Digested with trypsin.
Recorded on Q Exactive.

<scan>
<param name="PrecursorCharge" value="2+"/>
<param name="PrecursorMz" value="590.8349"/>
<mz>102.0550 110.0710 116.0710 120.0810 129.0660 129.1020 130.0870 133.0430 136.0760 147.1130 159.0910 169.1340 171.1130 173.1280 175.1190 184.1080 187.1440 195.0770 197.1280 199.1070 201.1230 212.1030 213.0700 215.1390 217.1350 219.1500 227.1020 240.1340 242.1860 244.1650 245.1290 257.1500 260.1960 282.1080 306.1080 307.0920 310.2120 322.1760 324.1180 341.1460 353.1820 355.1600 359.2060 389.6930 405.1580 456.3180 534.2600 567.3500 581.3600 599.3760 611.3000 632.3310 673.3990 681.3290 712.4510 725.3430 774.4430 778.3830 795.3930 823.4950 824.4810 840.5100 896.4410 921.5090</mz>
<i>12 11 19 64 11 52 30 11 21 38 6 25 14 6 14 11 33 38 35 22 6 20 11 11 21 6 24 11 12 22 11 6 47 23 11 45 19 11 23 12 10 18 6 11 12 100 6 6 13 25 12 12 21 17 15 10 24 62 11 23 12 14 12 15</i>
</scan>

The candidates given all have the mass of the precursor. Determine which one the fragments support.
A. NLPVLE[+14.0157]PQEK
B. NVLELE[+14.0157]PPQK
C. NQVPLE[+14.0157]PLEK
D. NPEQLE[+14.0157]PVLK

Choice D, NPEQLE[+14.0157]PVLK. Matched b and y ions: 1 for A, 1 for B, 1 for C and 9 for D.

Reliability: 0.90
Explained peaks:
- imm(E), 102.0550
- y1-H2O, 129.1020
- y1-NH3, 130.0870
- y1, 147.1130
- a2, 184.1080
- b2-NH3, 195.0770
- b2, 212.1030
- y2-H2O, 242.1860
- y2, 260.1960
- int. PVL, 310.2120
- b3-NH3, 324.1180
- b3, 341.1460
- int. PEQ, 355.1600
- y4, 456.3180
- y5-H2O, 581.3600
- y5, 599.3760
- int. PEQLE[+14.0157], 611.3000
- y6, 712.4510
- b6, 725.3430
- y7-NH3, 823.4950
- y7, 840.5100